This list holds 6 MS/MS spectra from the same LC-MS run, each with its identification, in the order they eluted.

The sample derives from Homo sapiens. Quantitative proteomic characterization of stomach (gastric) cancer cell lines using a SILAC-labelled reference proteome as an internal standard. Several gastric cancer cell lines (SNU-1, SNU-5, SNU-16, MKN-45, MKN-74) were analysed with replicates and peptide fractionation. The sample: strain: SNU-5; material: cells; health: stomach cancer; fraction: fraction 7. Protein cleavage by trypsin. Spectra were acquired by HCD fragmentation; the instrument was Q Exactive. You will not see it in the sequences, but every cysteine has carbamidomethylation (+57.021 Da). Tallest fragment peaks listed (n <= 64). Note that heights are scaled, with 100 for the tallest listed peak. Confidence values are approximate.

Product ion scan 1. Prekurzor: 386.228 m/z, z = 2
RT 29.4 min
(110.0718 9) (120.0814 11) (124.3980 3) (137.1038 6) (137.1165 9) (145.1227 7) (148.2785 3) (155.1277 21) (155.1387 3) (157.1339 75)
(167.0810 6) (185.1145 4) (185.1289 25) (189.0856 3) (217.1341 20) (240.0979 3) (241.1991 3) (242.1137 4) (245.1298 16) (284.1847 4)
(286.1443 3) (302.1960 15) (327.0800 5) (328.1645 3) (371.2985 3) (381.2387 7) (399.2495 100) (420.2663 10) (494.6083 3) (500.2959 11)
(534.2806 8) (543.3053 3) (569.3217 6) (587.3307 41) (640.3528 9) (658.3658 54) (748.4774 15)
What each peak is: y1 +K[Label:13C(6)15N(2)] (155.1277); y2 +F (302.1960); y3 +P (399.2495); y4 +T (500.2959); y5 +S (587.3307); y6 +A (658.3658); b2 +LA (185.1289); y1-H2O (137.1165); y2-H2O (284.1847); y3-H2O (381.2387); y5-H2O (569.3217); y6-H2O (640.3528); a2 (157.1339); int(ST) (189.0856); int(PF-CO) (217.1341); int(PF) (245.1298); Imm-F (120.0814)
Sequences that fit:
  LASTPFK[Label:13C(6)15N(2)], 99%

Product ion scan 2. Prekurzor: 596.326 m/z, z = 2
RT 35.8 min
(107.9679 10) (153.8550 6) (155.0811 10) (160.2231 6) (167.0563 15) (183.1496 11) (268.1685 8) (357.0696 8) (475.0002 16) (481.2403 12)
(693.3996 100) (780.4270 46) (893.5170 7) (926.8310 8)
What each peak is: y2 +SR[Label:13C(6)] (268.1685); y6 (693.3996); y7 +S (780.4270); y8 +L (893.5170); b6-H2O (481.2403); int(GP) (155.0811)
Sequences that fit:
  GSGPLSPSIQSR[Label:13C(6)], 90%

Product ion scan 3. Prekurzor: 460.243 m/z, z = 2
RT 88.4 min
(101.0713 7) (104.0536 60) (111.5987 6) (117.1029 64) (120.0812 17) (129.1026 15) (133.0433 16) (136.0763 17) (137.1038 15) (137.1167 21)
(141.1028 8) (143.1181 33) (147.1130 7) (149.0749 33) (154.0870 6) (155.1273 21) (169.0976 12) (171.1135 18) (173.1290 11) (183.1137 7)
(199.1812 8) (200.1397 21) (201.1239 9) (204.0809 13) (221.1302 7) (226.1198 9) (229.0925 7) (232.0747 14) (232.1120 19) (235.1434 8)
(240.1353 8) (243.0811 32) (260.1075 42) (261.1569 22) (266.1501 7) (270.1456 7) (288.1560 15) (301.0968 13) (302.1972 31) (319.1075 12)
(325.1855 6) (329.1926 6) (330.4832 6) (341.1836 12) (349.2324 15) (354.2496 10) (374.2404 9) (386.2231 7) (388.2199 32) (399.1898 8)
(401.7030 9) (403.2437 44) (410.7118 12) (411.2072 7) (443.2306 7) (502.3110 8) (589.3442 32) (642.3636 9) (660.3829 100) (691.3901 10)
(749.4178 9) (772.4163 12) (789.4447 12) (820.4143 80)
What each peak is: y1 +K[Label:13C(6)15N(2)] (155.1273); y2 +F (302.1972); y3 +T (403.2437); y4 +V (502.3110); y5 +S (589.3442); y6 +A (660.3829); y7 +C (820.4143); y7++ (410.7118); b2 +VC (260.1075); y1-H2O (137.1167); y3-NH3 (386.2231); y6-H2O (642.3636); y7-H2O++ (401.7030); a2 (232.1120); int(SVT-H2O) (270.1456); int(SVT) (288.1560); int(CAS-H2O) (301.0968); int(CAS) (319.1075); Imm-F (120.0812); Imm-C(cam) (133.0433)
Sequences that fit:
  VCASVTFK[Label:13C(6)15N(2)], 99%

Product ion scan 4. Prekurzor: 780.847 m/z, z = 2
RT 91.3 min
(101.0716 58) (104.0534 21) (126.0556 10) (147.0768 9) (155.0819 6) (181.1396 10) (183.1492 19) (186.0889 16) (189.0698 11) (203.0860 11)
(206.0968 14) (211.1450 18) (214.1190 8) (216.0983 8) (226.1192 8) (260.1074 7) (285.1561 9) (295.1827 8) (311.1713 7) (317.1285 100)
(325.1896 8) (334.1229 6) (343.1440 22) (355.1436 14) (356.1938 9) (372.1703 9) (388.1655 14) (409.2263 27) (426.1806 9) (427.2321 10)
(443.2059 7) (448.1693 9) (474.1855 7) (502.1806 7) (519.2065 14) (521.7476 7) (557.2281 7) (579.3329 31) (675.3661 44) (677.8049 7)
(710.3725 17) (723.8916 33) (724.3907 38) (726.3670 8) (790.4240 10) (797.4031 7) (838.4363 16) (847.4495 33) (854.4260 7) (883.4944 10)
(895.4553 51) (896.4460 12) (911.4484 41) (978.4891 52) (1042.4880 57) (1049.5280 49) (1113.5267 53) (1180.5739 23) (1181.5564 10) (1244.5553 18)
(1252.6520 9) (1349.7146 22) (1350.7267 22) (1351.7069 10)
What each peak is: y1 +R[Label:13C(6)] (181.1396); y2 +N (295.1827); y3 +N (409.2263); y5 +GI (579.3329); y6 +M[Oxidation] (726.3670); y7 +A (797.4031); y8 +G (854.4260); y9 +G (911.4484); y10 +M (1042.4880); y10++ (521.7476); y11 +A (1113.5267); y12 +M (1244.5553); b2 +MG (189.0698); b3 +Q (317.1285); b4 +M (448.1693); b5 +A (519.2065); y8-CH4SO (790.4240); y9-CH4SO (847.4495); y10-CH4SO (978.4891); y11-CH4SO (1049.5280); y12-CH4SO (1180.5739); b5-NH3 (502.1806); int(GGA) (186.0889); int(AMG) (260.1074); int(GIN) (285.1561); int(GQMA) (388.1655); Imm-Q (101.0716); Imm-M (104.0534)
Sequences that fit:
  MGQMAMGGAM[Oxidation]GINNR[Label:13C(6)], 90%
  MGQMAM[Oxidation]GGAMGINNR[Label:13C(6)], 10%

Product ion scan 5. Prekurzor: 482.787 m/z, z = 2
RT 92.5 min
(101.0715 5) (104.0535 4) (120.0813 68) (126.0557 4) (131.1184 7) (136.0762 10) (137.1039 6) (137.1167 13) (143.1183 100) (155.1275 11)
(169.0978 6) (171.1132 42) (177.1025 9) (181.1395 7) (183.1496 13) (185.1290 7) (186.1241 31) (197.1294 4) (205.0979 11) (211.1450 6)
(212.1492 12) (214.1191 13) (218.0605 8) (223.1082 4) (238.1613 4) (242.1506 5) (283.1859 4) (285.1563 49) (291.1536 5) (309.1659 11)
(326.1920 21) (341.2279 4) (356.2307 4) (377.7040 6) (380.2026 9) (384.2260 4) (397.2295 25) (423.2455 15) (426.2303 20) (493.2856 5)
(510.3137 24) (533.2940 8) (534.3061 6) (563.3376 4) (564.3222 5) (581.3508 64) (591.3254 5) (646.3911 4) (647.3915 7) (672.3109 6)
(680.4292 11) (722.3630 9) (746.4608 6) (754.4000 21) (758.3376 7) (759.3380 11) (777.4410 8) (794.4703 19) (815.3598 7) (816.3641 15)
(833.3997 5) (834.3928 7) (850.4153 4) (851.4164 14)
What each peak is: y1 +K[Label:13C(6)15N(2)] (155.1275); y2 +G (212.1492); y3 +N (326.1920); y4 +A (397.2295); y5 +L (510.3137); y6 +A (581.3508); y8 +NV (794.4703); b2 +GI (171.1132); b3 +N (285.1563); b4 +V (384.2260); y1-H2O (137.1167); y3-NH3 (309.1659); y4-NH3 (380.2026); y5-NH3 (493.2856); y6-NH3 (564.3222); y8-NH3 (777.4410); a2 (143.1183); a4 (356.2307); int(AL) (185.1290); int(NV-CO) (186.1241); int(NV) (214.1191)
Sequences that fit:
  GINVALANGK[Label:13C(6)15N(2)], 99%

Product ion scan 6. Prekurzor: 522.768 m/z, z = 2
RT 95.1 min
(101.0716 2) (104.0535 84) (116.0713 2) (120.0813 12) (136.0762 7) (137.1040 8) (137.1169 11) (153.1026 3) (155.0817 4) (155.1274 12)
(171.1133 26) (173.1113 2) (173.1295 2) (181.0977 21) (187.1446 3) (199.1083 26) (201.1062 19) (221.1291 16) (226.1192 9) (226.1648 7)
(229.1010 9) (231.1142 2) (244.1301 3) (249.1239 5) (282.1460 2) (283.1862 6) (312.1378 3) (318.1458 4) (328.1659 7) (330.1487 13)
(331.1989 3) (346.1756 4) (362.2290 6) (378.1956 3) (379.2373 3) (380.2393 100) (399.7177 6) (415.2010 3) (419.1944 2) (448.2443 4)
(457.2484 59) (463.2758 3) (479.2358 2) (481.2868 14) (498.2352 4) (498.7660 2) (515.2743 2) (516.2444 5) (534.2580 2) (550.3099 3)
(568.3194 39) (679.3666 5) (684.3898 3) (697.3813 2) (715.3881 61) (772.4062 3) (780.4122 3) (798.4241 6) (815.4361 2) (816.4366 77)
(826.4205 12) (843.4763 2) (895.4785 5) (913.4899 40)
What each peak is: y1 +K[Label:13C(6)15N(2)] (155.1274); y2 +A (226.1648); y3 +G (283.1862); y4 +P (380.2393); y5 +T (481.2868); y6 +S (568.3194); y7 +F (715.3881); y8 +T (816.4366); y9 +P (913.4899); y9++ (457.2484); b2 +MP (229.1010); b3 +T (330.1487); y1-H2O (137.1169); y4-H2O (362.2290); y5-H2O (463.2758); y6-H2O (550.3099); y7-H2O (697.3813); y8-H2O (798.4241); y8-H2O++ (399.7177); y9-H2O (895.4785); y9-H2O++ (448.2443); b3-H2O (312.1378); a2 (201.1062); int(PG) (155.0817); int(PT-CO) (171.1133); int(PT-H2O) (181.0977); int(PT) (199.1083); int(TF-CO) (221.1291); int(PGA) (226.1192); int(TF-H2O) (231.1142); int(TF) (249.1239); int(PTF-H2O) (328.1659); int(PTF) (346.1756); int(PTFST) (534.2580); Imm-M (104.0535); Imm-F (120.0813)
Sequences that fit:
  MPTFSTPGAK[Label:13C(6)15N(2)], 99%